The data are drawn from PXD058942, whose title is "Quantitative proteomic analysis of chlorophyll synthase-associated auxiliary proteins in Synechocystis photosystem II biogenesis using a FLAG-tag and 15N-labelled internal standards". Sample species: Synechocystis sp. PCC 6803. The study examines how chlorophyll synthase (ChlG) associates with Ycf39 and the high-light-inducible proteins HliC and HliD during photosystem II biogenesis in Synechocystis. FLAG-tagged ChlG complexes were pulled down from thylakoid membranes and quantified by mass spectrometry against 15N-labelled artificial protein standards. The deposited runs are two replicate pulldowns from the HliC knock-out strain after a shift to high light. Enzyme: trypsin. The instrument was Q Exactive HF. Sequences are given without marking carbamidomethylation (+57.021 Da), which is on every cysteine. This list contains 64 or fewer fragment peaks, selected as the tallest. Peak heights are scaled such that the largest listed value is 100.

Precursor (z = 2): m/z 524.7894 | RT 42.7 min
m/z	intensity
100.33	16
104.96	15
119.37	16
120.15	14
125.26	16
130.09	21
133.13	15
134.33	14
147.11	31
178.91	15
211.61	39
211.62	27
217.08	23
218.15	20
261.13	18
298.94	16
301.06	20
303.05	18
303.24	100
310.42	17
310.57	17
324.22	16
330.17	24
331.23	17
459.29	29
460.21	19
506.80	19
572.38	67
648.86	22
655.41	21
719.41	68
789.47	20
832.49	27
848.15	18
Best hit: TDLM[+15.9949]IGAIAK (99%)
Theoretical neutral mass: 1047.5634 Da | Intensity explained: 41% | Backbone bonds with an ion: 7 of 9 | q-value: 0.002 | Protein match: Trigger factor (tig, Q55511) | Precursor neutral mass: 1047.564 Da
Assignments:
100.33	16	unknown
104.96	15	unknown
119.37	16	unknown
120.15	14	unknown
125.26	16	unknown
130.09	21	y1-NH3
133.13	15	unknown
134.33	14	unknown
147.11	31	y1
178.91	15	unknown
211.61	39	unknown
211.62	27	unknown
217.08	23	b2
218.15	20	y2
261.13	18	unknown
298.94	16	unknown
301.06	20	unknown
303.05	18	unknown
303.24	100	unknown
310.42	17	unknown
310.57	17	unknown
324.22	16	unknown
330.17	24	b3
331.23	17	y3
459.29	29	y5
460.21	19	unknown
506.80	19	unknown
572.38	67	y6
648.86	22	unknown
655.41	21	y7-CH4SO
719.41	68	y7
789.47	20	unknown
832.49	27	y8
848.15	18	unknown